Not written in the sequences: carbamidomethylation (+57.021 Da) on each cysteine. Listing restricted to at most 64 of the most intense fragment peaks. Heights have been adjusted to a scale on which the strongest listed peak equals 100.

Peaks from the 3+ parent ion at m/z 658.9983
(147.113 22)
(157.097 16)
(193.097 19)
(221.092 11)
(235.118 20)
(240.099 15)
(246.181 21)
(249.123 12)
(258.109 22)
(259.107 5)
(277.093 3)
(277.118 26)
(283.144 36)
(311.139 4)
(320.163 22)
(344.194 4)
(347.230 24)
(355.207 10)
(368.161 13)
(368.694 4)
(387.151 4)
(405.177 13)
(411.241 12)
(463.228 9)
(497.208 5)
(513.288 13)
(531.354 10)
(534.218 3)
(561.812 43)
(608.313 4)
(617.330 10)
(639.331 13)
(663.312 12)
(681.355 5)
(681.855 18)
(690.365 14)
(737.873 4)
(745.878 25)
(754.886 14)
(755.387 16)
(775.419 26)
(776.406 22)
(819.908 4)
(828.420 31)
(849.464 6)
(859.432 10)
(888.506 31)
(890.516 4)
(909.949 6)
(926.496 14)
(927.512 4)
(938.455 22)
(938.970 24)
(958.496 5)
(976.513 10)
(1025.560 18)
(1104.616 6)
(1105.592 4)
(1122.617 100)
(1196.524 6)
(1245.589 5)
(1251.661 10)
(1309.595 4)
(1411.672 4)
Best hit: VGYFEQEPHLDEALTVK
Chance of being right: 99%
Mods: none
Molecular formula: C90H135N21O29
Calculated mass: 1973.9735 Da
Explained intensity: 82%
Protein's organism: Bdellovibrio bacteriovorus
Neutral mass: 1973.973 Da
Interpreted peaks:
mz,ion
147.113,y(1)+
157.097,b(2)+
193.097,internal GY-CO
221.092,internal GY
235.118,internal PH
240.099,internal EQ-H2O
246.181,y(2)+
249.123,internal FE-CO
258.109,internal EQ
259.107,internal FE-H2O
277.118,internal FE
283.144,internal YF-CO
311.139,internal YF
320.163,b(3)+
347.230,y(3)+
368.161,internal GYF
387.151,internal EQE
405.177,internal FEQ
463.228,internal PHLD
497.208,internal GYFE
513.288,y(9)++
531.354,y(5)+
534.218,internal FEQE
561.812,y(10)++
617.330,y(11)-H2O++
663.312,internal PHLDEA
681.355,y(12)-H2O++
681.855,y(12)-NH3++
690.365,y(12)++
745.878,y(13)-H2O++
754.886,y(13)++
755.387,y(13)++ M+1
775.419,y(7)+
819.908,y(14)-NH3++
828.420,y(14)++
888.506,y(8)+
909.949,y(15)++
938.455,y(16)++
1025.560,y(9)+
1104.616,y(10)-H2O+
1105.592,y(10)-NH3+
1122.617,y(10)+
1251.661,y(11)+
Another precursor seems to contribute: IM(ox)IHQPLLSGGGLSGQVTDIEIHAK (4+, m/z 658.35): y(3)+ 355.207, b(5)+ 639.331, b(7)+ 849.464, y(8)+ 926.496

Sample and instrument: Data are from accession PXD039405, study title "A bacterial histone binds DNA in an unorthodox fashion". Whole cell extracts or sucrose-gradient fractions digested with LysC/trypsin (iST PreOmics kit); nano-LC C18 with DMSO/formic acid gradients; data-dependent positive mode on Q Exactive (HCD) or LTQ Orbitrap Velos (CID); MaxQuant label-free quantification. Digestion was done with trypsin. Ions fragmented via HCD.